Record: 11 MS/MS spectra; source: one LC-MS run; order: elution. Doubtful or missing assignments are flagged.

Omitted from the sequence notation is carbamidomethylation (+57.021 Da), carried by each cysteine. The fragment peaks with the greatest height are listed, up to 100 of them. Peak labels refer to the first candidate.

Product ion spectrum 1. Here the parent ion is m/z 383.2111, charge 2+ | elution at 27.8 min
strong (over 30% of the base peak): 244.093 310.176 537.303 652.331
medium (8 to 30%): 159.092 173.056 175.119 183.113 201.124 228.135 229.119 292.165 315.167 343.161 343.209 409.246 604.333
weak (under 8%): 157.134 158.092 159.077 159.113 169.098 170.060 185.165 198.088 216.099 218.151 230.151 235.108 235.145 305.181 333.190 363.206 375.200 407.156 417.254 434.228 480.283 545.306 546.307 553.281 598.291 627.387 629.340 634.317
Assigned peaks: 310.176 y2, 409.246 y3, 480.283 y4, 537.303 y5, 652.331 y6, 229.119 b2, 292.165 y2-H2O, 634.317 y6-H2O, 201.124 a2, 173.056 int. DG, 228.135 int. GAV, 244.093 int. DGA, 343.161 int. DGAV
Assignment: IDGAVYK [probable]
Modified residues: none; Bonds covered: 5 of 6; Observed mass: 764.408 Da

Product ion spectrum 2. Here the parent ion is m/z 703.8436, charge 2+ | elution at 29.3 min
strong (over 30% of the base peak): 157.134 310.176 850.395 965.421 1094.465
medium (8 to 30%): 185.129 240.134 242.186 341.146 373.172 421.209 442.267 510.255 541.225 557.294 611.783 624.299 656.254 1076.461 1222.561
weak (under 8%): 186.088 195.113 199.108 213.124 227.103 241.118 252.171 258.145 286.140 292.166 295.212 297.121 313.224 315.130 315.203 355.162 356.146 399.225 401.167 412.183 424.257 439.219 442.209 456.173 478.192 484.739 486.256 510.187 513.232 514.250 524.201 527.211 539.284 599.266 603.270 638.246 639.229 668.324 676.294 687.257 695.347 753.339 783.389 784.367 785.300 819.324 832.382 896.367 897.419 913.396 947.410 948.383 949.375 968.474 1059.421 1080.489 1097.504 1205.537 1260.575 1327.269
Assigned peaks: -
Assignment: unknown
Observed mass: 1405.673 Da

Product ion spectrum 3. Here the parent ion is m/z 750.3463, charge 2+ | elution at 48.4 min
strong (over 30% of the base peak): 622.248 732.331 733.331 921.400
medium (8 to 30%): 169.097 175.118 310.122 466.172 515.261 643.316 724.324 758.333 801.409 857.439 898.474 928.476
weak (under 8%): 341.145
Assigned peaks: -
Assignment: no reliable match
Observed mass: 1498.678 Da

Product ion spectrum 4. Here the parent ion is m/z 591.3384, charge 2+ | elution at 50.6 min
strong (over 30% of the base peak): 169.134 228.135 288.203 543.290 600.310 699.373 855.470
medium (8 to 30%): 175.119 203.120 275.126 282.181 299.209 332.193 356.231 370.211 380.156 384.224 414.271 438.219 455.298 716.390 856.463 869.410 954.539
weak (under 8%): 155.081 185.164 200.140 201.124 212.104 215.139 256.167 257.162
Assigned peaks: 332.193 y4, 543.290 y6, 600.310 y7, 699.373 y8, 855.470 y10, 954.539 y11, 228.135 b3, 384.224 b5, 257.162 y3-H2O, 200.140 a3, 356.231 a5, 155.081 int. GP, 212.104 int. PN, 256.167 int. VGV
Assignment: GGIVGVVGPNGAGK [secure]
Modified residues: none; Bonds covered: 7 of 13; Observed mass: 1180.662 Da

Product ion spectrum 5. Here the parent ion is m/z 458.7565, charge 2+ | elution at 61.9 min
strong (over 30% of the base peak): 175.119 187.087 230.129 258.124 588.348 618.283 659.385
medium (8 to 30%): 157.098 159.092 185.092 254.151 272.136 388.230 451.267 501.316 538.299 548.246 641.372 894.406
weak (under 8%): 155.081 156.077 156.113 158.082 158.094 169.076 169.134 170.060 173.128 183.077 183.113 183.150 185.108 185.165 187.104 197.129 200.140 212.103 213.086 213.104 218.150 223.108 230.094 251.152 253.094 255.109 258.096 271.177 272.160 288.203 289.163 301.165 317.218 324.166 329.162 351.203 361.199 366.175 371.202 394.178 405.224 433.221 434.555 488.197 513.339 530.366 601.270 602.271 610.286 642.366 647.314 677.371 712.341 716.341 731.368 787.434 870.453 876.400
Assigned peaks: 175.119 y1, 289.163 y2, 388.230 y3, 501.316 y4, 588.348 y5, 659.385 y6, 258.124 b2, 329.162 b3, 158.094 y1-NH3, 272.136 y2-NH3, 371.202 y3-NH3, 641.372 y6-H2O, 230.129 a2, 301.165 a3, 254.151 int. ASI-H2O, 272.160 int. ASI, 159.092 immonium W
Assignment: AWASIVNR [probable]
Modified residues: none; Bonds covered: 6 of 7; Observed mass: 915.498 Da

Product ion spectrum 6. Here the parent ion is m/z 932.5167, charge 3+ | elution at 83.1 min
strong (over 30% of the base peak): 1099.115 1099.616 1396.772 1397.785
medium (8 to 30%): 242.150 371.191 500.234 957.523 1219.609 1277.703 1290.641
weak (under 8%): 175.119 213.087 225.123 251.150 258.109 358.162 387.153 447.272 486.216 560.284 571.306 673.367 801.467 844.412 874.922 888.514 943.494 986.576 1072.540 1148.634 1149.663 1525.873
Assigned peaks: -
Assignment: no reliable match
Observed mass: 2794.528 Da

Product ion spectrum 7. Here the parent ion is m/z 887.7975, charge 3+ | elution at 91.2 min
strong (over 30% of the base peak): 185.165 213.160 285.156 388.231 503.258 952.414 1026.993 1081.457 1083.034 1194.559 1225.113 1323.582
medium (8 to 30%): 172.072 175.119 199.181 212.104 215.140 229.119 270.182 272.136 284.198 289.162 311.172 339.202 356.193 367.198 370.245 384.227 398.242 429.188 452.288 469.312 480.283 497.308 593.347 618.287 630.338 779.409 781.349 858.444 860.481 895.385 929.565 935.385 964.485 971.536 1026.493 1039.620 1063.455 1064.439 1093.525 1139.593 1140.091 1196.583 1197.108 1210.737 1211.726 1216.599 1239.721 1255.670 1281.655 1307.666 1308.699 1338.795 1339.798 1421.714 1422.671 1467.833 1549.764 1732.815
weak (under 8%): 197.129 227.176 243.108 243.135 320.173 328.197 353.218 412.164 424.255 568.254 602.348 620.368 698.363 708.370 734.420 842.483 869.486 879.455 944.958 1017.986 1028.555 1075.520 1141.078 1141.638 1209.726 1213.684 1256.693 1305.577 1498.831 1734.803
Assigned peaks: 175.119 y1, 289.162 y2, 388.231 y3, 503.258 y4, 618.287 y5, 781.349 y6, 895.385 y7, 952.414 y8, 1081.457 y9, 944.958 y16++, 1026.493 y17++, 1083.034 y18++, 1196.583 y20++, 1225.113 y21++, 1281.655 y22++, 213.160 b2, 270.182 b3, 384.227 b4, 497.308 b5, 272.136 y2-NH3, 935.385 y8-NH3, 1063.455 y9-H2O, 1064.439 y9-NH3, 1017.986 y17-NH3++, 1216.599 y21-NH3++, 367.198 b4-NH3, 480.283 b5-NH3, 185.165 a2, 469.312 a5, 172.072 int. GN, 199.181 int. LI-CO, 212.104 int. PN, 227.176 int. LI, 229.119 int. VE, 285.156 int. LGN, 311.172 int. PNV, 398.242 int. LGNL, 1026.993 y17++ isotope
Assignment: VLGNLIYK[Acetyl]PNVVEVEGNYDDVNR [probable]
Modified residues: acetylation on K8; Bonds covered: 16 of 22; Observed mass: 2660.371 Da

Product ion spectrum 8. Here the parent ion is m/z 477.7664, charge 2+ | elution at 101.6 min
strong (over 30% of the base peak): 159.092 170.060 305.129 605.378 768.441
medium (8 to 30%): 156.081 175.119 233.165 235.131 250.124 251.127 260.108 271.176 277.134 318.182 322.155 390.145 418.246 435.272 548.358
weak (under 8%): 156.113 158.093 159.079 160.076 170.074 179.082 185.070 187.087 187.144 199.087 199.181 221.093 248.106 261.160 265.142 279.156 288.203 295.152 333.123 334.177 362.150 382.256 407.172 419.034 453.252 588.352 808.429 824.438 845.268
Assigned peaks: 175.119 y1, 288.203 y2, 435.272 y3, 548.358 y4, 605.378 y5, 768.441 y6, 407.172 b3, 158.093 y1-NH3, 271.176 y2-NH3, 418.246 y3-NH3, 588.352 y5-NH3, 322.155 a2, 221.093 int. YG, 233.165 int. LF-CO, 261.160 int. LF, 318.182 int. GLF, 334.177 int. YGL, 159.092 immonium W
Assignment: WYGLFLR [secure]
Modified residues: none; Bonds covered: 6 of 6; Observed mass: 953.518 Da

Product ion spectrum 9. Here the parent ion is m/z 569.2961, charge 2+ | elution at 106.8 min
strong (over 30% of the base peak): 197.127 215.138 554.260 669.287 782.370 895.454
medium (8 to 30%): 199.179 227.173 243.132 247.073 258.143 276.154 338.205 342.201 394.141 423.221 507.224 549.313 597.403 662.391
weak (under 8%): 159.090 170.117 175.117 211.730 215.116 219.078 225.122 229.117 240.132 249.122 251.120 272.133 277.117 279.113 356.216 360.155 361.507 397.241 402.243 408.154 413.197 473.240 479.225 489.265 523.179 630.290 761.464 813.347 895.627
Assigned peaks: 276.154 y2, 423.221 y3, 554.260 y4, 669.287 y5, 782.370 y6, 895.454 y7, 243.132 b2, 356.216 b3, 258.143 y2-H2O, 225.122 b2-H2O, 338.205 b3-H2O, 215.138 a2, 199.179 int. IL-CO, 219.078 int. DM-CO, 227.173 int. IL, 229.117 int. LD, 247.073 int. DM, 249.122 int. FE-CO, 251.120 int. MF-CO, 277.117 int. FE, 279.113 int. MF, 342.201 int. LLD, 360.155 int. LDM, 394.141 int. DMF, 408.154 int. MFE, 473.240 int. LLDM, 507.224 int. LDMF, 523.179 int. DMFE
Assignment: EILLDMFEK [probable]
Modified residues: none; Bonds covered: 6 of 8; Observed mass: 1136.578 Da

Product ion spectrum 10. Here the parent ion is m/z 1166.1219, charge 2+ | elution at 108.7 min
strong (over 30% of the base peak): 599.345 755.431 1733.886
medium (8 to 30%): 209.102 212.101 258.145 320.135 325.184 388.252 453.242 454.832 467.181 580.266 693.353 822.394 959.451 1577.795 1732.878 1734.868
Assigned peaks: -
Assignment: unknown
Observed mass: 2330.229 Da

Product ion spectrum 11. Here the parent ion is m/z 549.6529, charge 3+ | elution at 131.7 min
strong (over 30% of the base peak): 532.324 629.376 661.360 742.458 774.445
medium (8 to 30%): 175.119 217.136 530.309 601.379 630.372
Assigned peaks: 175.119 y1, 532.324 y4, 661.360 y5, 774.445 y6, 530.309 b4, 629.376 b5, 742.458 b6, 601.379 a5
Assignment: RYPLVLMLEPLFR [probable]
Modified residues: none; Bonds covered: 7 of 12; Observed mass: 1645.937 Da

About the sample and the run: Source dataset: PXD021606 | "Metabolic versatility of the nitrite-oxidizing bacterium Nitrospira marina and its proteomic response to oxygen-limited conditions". Taxonomy: Nitrospira marina Nb-295. Recorded for this sample: strain: Nb-295; material: cells. enzyme=trypsin. Instrument: Q Exactive.